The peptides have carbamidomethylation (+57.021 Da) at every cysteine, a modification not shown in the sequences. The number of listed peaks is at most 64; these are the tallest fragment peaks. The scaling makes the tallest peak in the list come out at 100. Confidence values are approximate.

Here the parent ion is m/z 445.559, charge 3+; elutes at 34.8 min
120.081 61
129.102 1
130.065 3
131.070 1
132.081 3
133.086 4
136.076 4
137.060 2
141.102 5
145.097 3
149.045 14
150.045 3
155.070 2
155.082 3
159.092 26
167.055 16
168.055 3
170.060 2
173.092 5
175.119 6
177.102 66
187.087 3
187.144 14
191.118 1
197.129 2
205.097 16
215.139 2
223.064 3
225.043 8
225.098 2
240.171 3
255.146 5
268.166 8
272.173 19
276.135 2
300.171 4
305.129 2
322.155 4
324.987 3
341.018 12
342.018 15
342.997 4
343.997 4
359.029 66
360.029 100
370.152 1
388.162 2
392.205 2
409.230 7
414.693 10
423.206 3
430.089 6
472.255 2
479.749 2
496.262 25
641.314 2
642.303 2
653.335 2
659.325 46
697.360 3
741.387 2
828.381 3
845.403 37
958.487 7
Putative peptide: GFATLWYSHPR
Estimated probability: 0.99
Modified residues: none
Formula: C64H87N17O15
Calculated monoisotopic mass: 1333.6568 Da
Explained intensity: 56%
Bonds covered: 9 of 10
Fragment ions:
m/z 120.08: imm. F
m/z 136.08: imm. Y
m/z 145.10: internal AT-CO
m/z 155.08: internal AT-H2O
m/z 159.09: imm. W
m/z 173.09: internal AT
m/z 175.12: y(1)
m/z 177.10: a(2)
m/z 187.09: b(2)-H2O
m/z 187.14: internal TL-CO
m/z 197.13: internal TL-H2O
m/z 205.10: b(2)
m/z 215.14: internal TL
m/z 225.10: internal SH
m/z 255.15: y(2)-NH3
m/z 272.17: y(2)
m/z 276.14: b(3)
m/z 300.17: internal LW
m/z 370.15: internal YSH-H2O
m/z 388.16: internal YSH
m/z 392.21: y(3)-NH3
m/z 409.23: y(3)
m/z 414.69: y(6)-NH3(2+)
m/z 423.21: y(6)(2+)
m/z 472.26: b(5)-H2O
m/z 479.75: y(7)(2+)
m/z 496.26: y(4)
m/z 641.31: y(5)-H2O
m/z 642.30: y(5)-NH3
m/z 659.33: y(5)
m/z 828.38: y(6)-NH3
m/z 845.40: y(6)
m/z 958.49: y(7)

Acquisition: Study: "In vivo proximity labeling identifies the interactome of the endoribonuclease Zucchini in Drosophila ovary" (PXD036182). The sample analysed here came from Drosophila melanogaster. Sample conditions: material: ovary; extract: streptavidin-enriched biotinylated peptides. The digesting enzyme was trypsin. Acquisition details: instrument Orbitrap Eclipse, fragmentation HCD.